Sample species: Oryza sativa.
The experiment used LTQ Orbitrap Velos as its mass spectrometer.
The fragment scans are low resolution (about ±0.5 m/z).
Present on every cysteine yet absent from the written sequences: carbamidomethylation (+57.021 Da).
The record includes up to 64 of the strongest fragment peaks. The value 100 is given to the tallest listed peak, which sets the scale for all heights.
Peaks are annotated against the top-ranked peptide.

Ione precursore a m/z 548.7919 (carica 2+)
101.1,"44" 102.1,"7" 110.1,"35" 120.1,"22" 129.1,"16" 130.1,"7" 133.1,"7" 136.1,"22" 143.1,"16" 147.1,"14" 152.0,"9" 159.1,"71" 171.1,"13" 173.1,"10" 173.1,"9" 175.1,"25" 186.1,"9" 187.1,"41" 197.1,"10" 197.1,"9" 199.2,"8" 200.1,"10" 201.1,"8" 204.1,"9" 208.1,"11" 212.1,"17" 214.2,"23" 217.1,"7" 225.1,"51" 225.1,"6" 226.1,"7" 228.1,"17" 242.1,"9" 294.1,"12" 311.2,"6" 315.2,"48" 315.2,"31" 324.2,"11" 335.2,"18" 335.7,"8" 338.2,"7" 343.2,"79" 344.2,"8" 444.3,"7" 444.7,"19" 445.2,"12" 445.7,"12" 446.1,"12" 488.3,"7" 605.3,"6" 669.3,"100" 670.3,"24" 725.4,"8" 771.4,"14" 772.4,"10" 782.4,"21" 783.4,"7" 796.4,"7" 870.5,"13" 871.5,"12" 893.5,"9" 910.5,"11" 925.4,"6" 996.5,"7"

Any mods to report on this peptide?
Yes; phosphorylation on T8.

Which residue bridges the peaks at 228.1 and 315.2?
The gap amounts to 87.1; the matching residue is serine (S) at residue mass 87.0.

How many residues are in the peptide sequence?
10 residues long.

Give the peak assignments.
147.1 (y1), 204.1 (y2), 669.3 (y6), 335.2 (y6++), 782.4 (y7), 228.1 (b2), 315.2 (b3), 893.5 (b8), 129.1 (y1-H2O), 186.1 (y2-H2O), 187.1 (y2-NH3), 344.2 (y4-H3PO4), 771.4 (y8-H3PO4), 870.5 (y9-H3PO4), 101.1 (a1), 200.1 (a2), 670.3 (y6 iso1), 783.4 (y7 iso1)

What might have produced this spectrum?
KVSIQVGT(ph)GK
Match confidence: 0.90
Not ruled out: KVS(ph)IQVGTGK (confidence 0.05)